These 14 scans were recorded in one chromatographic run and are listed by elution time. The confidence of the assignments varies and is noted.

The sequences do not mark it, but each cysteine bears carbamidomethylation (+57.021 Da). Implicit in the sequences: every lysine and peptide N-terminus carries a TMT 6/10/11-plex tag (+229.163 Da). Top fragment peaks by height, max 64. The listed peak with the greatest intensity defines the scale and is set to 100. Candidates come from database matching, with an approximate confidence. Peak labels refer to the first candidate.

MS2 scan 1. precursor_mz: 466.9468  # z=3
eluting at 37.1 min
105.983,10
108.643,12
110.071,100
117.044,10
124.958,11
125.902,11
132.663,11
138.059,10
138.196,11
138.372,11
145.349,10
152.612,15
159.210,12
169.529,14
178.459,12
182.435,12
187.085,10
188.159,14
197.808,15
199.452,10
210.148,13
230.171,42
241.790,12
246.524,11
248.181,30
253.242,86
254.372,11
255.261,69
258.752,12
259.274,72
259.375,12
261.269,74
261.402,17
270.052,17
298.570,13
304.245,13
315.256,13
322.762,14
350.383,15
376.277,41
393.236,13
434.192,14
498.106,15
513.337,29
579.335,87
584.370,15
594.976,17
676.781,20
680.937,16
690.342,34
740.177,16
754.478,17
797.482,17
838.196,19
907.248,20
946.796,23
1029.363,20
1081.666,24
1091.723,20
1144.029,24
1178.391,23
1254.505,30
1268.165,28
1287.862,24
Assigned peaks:
- 376.277: y1+
- 513.337: y2+
- 584.370: y3+
- 393.236: b1+
- 579.335: b3+
- 110.071: immonium H
- 230.171: tag ion
Top hit: YVSHVAHK (prob. 45%); something else (prob. 55%)

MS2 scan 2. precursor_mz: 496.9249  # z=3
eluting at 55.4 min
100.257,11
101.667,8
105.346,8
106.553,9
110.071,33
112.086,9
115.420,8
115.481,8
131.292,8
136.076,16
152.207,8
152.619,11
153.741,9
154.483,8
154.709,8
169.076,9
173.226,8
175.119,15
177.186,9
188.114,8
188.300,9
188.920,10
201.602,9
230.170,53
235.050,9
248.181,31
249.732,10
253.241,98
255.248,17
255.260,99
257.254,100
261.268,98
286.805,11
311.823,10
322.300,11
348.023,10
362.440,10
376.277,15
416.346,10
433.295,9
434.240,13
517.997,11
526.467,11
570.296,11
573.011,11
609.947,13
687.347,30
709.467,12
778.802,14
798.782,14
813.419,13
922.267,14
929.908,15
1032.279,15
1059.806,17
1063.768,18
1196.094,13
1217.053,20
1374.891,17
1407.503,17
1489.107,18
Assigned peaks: no ion series assigned
Top hit: none found

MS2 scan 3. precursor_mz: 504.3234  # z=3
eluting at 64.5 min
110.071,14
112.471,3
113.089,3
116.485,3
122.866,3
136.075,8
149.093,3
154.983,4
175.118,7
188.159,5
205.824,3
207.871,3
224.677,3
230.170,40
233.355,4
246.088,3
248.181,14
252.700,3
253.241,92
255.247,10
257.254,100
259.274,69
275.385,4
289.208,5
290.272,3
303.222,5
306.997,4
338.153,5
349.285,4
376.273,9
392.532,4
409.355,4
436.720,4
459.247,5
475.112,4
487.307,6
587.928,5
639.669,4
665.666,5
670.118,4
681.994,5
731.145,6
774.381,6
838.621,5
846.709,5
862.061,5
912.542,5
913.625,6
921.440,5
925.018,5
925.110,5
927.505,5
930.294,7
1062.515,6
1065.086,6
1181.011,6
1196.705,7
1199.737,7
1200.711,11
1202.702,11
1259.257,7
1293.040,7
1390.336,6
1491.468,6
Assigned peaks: no ion series assigned
Top hit: no peptide assigned

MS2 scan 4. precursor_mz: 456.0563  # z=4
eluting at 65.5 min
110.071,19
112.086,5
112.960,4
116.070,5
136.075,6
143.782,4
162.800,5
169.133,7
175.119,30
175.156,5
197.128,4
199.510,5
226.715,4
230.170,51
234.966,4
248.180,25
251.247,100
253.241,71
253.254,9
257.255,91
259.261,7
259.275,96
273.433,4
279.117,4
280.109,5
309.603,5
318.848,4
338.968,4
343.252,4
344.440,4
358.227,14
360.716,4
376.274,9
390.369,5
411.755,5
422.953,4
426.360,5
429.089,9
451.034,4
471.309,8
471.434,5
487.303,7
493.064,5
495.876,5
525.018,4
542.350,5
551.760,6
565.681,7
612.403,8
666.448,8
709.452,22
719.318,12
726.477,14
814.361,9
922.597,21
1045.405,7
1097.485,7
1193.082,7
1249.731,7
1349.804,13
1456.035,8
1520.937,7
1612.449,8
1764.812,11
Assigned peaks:
- 175.119: y1+
- 726.477: y4+
- 922.597: y6+
- 358.227: b1+
- 471.309: b2+
- 542.350: b3+
- 612.403: y3-NH3+
- 709.452: y4-NH3+
- 112.086: immonium R-NH3
- 230.170: tag ion
Top hit: QIAKPVPPKR (prob. 90%)
Formula: C76[13C]12H152N19[15N]3O18 | Explained intensity: 20% | Cleavages seen: 6 of 9

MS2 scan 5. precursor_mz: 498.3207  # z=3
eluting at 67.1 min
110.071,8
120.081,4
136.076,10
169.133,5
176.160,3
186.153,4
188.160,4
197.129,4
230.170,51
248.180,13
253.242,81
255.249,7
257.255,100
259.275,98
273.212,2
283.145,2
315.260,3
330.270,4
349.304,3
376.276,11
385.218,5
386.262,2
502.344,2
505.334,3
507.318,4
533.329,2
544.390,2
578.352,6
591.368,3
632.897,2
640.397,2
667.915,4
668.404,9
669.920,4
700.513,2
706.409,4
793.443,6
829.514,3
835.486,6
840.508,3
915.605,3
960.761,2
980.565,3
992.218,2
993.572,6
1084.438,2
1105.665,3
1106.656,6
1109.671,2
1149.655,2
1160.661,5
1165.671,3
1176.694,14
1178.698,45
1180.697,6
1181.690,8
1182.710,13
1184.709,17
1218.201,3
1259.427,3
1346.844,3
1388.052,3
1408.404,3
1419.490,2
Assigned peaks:
- 376.276: y1+
- 507.318: y2+
- 578.352: y3+
- 706.409: y4+
- 793.443: y5+
- 700.513: b2+
- 915.605: b4+
- 315.260: a1+
- 230.170: tag ion
Top hit: LKSQAMK (prob. 85%); something else (prob. 15%)
Formula: C58[13C]12H124N13[15N]3O16S | Explained intensity: 14% | Cleavages seen: 5 of 6

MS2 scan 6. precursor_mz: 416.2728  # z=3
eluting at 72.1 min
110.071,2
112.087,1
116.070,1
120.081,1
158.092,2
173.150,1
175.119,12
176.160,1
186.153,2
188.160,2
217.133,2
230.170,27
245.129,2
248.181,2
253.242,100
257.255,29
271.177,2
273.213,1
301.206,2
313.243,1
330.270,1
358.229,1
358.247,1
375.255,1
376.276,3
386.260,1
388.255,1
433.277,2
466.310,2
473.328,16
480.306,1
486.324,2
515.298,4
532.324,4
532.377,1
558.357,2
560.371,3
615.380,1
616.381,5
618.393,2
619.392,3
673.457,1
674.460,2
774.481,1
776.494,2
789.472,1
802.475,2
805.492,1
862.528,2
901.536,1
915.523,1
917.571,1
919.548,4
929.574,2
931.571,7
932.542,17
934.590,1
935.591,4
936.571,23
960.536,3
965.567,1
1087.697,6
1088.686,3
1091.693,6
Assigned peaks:
- 175.119: y1+
- 532.324: y4+
- 301.206: b1+
- 358.247: b3++
- 480.306: b5++
- 158.092: y1-NH3+
- 271.177: y2-NH3+
- 515.298: y4-NH3+
- 929.574: y6-NH3+
- 273.213: a1+
- 112.087: immonium R-NH3
- 120.081: immonium F
- 230.170: tag ion
Top hit: AKGPFLR (prob. 50%); something else (prob. 50%)

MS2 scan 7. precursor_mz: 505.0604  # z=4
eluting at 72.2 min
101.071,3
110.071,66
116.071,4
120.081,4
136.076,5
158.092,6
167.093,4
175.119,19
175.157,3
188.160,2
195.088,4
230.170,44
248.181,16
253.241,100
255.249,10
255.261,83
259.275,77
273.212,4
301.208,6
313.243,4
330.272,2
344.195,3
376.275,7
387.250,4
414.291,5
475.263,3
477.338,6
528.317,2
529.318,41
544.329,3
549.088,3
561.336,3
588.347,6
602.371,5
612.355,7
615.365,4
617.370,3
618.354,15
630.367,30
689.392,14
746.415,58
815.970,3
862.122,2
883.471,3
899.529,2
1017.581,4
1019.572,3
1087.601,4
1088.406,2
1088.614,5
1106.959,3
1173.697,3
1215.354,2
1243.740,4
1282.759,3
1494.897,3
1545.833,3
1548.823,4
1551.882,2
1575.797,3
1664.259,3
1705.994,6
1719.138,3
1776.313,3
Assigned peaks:
- 175.119: y1+
- 475.263: y4+
- 588.347: y5+
- 1173.697: y8+
- 301.208: b1+
- 387.250: b3++
- 158.092: y1-NH3+
- 273.212: a1+
- 101.071: immonium Q
- 230.170: tag ion
Top hit: AKDAPMKLAQTR (prob. 90%)
Formula: C80[13C]12H160N21[15N]3O23S | Explained intensity: 13% | Cleavages seen: 6 of 11

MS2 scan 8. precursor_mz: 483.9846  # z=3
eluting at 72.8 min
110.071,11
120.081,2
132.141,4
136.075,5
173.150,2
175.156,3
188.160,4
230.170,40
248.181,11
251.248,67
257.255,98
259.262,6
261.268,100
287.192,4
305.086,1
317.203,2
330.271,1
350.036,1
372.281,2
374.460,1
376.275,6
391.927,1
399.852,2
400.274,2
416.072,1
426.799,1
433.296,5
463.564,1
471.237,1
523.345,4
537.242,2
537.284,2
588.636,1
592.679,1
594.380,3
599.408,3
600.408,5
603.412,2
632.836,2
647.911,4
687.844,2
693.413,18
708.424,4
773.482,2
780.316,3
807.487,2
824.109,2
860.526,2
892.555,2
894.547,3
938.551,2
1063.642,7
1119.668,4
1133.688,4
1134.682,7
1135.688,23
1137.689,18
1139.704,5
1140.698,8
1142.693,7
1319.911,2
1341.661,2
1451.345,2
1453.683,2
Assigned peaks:
- 376.275: y1+
- 433.296: y2+
- 693.413: y4+
- 287.192: b1+
- 400.274: b2+
- 372.281: a2+
- 136.075: immonium Y
- 230.170: tag ion
Top hit: GIKPYGK (prob. 75%); something else (prob. 25%)

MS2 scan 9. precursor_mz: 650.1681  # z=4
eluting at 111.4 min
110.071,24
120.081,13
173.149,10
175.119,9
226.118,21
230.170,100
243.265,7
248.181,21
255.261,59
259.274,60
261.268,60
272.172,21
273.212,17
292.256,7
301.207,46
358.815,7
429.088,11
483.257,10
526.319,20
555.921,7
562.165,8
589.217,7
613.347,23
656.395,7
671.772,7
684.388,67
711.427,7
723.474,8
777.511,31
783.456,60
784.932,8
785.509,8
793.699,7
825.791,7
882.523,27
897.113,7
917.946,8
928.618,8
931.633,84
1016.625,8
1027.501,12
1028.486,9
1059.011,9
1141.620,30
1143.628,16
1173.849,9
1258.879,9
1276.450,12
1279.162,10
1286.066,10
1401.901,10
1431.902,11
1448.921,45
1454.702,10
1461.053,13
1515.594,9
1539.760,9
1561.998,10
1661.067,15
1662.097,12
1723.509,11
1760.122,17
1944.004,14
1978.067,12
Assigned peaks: no ion series assigned
Top hit: unknown

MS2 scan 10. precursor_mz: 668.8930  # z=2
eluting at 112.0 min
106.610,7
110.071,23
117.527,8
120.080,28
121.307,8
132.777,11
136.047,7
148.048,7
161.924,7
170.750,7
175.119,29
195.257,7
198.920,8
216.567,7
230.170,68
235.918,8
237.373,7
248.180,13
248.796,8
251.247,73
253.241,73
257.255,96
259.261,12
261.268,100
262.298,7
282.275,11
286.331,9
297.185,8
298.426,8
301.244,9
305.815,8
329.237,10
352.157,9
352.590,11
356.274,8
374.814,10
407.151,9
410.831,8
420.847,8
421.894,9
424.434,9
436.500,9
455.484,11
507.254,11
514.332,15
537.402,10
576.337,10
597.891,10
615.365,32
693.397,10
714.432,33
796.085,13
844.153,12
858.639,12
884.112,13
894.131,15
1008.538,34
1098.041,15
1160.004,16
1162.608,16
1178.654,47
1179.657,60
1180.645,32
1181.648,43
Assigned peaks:
- 175.119: y1+
- 1008.538: y9+
- 329.237: b1+
- 615.365: b4+
- 714.432: b5+
- 301.244: a1+
- 120.080: immonium F
- 230.170: tag ion
Top hit: VASQVFLSTR (prob. 25%); VASQVFISTR (prob. 25%); something else (prob. 50%)
Mass alone cannot separate the I and L versions.

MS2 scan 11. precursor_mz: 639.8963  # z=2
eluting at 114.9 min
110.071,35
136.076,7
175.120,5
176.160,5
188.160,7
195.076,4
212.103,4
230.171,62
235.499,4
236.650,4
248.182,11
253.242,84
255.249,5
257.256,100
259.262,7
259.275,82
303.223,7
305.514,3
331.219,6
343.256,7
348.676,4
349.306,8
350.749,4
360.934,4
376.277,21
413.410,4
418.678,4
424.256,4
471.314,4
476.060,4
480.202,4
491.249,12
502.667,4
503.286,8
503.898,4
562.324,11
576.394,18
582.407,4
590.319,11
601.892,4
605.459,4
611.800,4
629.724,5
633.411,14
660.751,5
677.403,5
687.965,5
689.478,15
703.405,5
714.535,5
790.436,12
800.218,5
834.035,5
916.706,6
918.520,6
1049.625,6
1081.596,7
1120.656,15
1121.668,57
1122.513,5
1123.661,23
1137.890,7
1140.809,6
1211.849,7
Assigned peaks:
- 376.277: y1+
- 576.394: y3+
- 689.478: y4+
- 331.219: b1+
- 491.249: b2+
- 590.319: b3+
- 703.405: b4+
- 790.436: b5+
- 303.223: a1+
- 562.324: a3+
- 230.171: tag ion
Top hit: TCVLSLK (prob. 70%); something else (prob. 30%)

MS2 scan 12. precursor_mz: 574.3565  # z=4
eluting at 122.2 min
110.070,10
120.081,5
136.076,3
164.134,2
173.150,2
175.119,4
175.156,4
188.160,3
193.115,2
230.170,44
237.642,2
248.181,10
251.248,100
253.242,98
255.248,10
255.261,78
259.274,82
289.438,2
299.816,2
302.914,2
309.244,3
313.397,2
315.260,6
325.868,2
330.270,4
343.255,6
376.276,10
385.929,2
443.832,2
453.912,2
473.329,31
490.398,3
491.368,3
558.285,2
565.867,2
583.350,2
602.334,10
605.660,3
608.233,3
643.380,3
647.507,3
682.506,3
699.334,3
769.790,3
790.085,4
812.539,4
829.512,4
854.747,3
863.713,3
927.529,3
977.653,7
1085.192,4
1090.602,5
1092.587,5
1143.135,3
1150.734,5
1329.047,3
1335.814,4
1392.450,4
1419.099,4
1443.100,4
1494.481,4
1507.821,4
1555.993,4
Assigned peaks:
- 376.276: y1+
- 473.329: y2+
- 977.653: y4+
- 1335.814: y7+
- 343.255: b1+
- 602.334: b4+
- 315.260: a1+
- 120.081: immonium F
- 230.170: tag ion
Top hit: LSGDKWTAFKPK (prob. 60%); ISGDKWTAFKPK (prob. 30%)
Mass alone cannot separate the I and L versions.

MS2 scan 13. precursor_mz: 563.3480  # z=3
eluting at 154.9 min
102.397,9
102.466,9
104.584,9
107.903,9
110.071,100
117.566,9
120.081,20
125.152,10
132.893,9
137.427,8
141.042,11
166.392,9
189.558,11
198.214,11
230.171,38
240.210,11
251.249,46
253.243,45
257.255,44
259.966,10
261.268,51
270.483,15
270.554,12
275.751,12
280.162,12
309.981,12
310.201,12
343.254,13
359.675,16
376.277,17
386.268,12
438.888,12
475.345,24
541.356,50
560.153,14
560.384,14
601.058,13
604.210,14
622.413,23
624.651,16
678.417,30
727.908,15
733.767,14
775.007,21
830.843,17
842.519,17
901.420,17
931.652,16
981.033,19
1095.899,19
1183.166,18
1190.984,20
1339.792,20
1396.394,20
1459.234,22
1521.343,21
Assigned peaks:
- 376.277: y1+
- 475.345: y2+
- 622.413: y3+
- 343.254: b1+
- 541.356: b3+
- 678.417: b4+
- 110.071: immonium H
- 120.081: immonium F
- 230.171: tag ion
Top hit: IPTHLFQFVK (prob. 80%); something else (prob. 20%)

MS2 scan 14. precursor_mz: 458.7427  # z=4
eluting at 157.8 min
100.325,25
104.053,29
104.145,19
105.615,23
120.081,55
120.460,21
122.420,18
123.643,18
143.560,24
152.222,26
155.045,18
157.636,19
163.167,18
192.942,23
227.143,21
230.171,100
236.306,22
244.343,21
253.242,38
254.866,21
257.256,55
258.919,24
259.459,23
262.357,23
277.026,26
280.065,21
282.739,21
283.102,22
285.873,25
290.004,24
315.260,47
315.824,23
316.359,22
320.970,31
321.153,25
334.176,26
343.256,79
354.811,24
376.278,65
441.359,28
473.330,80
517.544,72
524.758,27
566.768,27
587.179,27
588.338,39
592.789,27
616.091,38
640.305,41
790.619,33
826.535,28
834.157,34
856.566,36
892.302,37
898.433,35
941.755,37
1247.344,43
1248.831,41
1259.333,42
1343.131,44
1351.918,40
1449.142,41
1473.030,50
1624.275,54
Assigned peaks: no ion series assigned
Top hit: unidentified

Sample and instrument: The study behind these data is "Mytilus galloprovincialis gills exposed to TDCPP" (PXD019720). Sample species: Mytilus galloprovincialis. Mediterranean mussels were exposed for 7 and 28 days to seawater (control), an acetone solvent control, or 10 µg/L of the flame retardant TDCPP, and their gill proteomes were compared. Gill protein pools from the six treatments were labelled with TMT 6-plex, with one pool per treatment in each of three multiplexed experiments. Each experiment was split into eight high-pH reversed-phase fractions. Proteins were cut into peptides with trypsin. The mass spectrometer was LTQ Orbitrap Elite.